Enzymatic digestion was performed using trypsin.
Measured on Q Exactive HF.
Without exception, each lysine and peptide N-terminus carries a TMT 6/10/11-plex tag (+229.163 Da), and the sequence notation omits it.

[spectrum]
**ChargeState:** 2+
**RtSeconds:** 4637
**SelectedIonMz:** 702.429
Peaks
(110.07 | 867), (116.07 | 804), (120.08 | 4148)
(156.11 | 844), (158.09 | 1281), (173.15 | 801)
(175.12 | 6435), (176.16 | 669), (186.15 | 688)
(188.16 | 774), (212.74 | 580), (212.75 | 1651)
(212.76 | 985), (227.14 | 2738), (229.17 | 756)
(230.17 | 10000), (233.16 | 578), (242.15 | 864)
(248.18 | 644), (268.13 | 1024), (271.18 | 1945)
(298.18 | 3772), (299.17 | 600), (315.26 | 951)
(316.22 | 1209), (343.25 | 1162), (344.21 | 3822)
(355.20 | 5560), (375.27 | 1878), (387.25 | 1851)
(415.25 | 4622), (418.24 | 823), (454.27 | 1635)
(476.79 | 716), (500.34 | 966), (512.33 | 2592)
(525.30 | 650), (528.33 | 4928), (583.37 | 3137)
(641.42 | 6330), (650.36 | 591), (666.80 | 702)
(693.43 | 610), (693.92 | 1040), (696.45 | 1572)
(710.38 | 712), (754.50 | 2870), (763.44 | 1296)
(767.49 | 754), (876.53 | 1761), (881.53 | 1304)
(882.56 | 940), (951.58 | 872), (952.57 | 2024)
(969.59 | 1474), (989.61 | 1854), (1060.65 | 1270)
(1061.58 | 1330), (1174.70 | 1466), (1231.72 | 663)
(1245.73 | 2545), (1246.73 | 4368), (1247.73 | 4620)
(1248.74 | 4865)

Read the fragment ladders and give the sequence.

With m/z 702.429 and charge 2+, the precursor has a neutral mass of 1402.843 Da.

Here is the y series, read from the C-terminus and starting from water plus a proton (19.018):
y1 175.12: +156.10 = R
y? 650.36: +475.24 = unidentified residues
y? 763.44: +113.08 = L/I
y? 876.53: +113.09 = L/I
y? 989.61: +113.08 = L/I
y? 1060.65: +71.04 = A
Mass difference, last y ion to MH+: 343.20 = N with the terminal +229.16

b series, N-terminal residue first, counted from a proton (1.007):
b1 344.21: +343.20 = N with the terminal +229.16
b2 415.25: +71.04 = A
b3 528.33: +113.08 = L/I
b4 641.42: +113.09 = L/I
b5 754.50: +113.08 = L/I
b6 882.56: +128.06 = Q
b7 969.59: +87.03 = S
MH+ less water exceeds the last b ion by 416.25, corresponding to unidentified residues

From b 969.59, y 175.12 and the neutral mass: 260.15 = a gap that fits F + L/I (order open)

That gives NALLLQS[gap 260.15]R; these steps do not settle the rest. Mass does not tell L from I, so L stands for either.

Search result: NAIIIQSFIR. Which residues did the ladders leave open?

260.15 Da is FI, whose residues add up to 260.152.
Calculated mass 1402.850 Da; observed 1402.843 Da.

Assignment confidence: firm
Fragment matches: 120.08 = immonium F, 158.09 = y1-NH3, 175.12 = y1, 230.17 = cleaved tag, 242.15 = int(IQ), 271.18 = y2-NH3, 316.22 = a1, 344.21 = b1, 387.25 = a2, 415.25 = b2, 418.24 = y3-NH3, 500.34 = a3, 528.33 = b3, 641.42 = b4, 650.36 = y5, 693.43 = precursor-H2O++, 693.92 = precursor-NH3++, 754.50 = b5, 763.44 = y6, 876.53 = y7, 882.56 = b6, 951.58 = b7-H2O, 952.57 = b7-NH3, 969.59 = b7, 989.61 = y8, 1060.65 = y9